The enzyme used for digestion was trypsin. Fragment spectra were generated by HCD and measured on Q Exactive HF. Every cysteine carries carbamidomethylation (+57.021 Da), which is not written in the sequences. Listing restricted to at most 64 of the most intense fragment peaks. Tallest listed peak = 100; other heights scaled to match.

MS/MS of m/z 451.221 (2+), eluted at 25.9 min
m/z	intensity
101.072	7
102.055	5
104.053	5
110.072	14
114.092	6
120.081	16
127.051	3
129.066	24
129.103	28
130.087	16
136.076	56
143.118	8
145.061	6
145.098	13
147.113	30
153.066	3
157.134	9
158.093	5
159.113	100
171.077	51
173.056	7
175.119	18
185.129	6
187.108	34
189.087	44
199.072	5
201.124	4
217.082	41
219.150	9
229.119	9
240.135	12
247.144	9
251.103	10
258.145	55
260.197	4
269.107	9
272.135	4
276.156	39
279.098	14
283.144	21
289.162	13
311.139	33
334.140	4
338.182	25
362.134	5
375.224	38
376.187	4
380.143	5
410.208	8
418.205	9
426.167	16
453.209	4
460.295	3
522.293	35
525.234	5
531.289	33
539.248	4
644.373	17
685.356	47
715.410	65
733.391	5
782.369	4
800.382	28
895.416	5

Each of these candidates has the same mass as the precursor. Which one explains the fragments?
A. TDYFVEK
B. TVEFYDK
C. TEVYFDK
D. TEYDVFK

Answer A: TDYFVEK. How many b and y ions does each candidate match? 8 for A, 3 for B, 2 for C and 2 for D.

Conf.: firm
Annotation: imm. Y at 136.076, y2-H2O+ at 258.145, y5+ at 685.356, a2+ at 189.087, b2+ at 217.082, y2+ at 276.156, y3+ at 375.224, y4+ at 522.293, y1+ at 147.113, y1-H2O+ at 129.103, y6+ at 800.382, imm. F at 120.081, y1-NH3+ at 130.087, int(DYF) at 426.167, int(YFV) at 410.208, b3+ at 380.143, b2-H2O+ at 199.072, b3-H2O+ at 362.134, int(DYFV) at 525.234, imm. E at 102.055, int(FVE) at 376.187, y6-H2O+ at 782.369, int(YFVE) at 539.248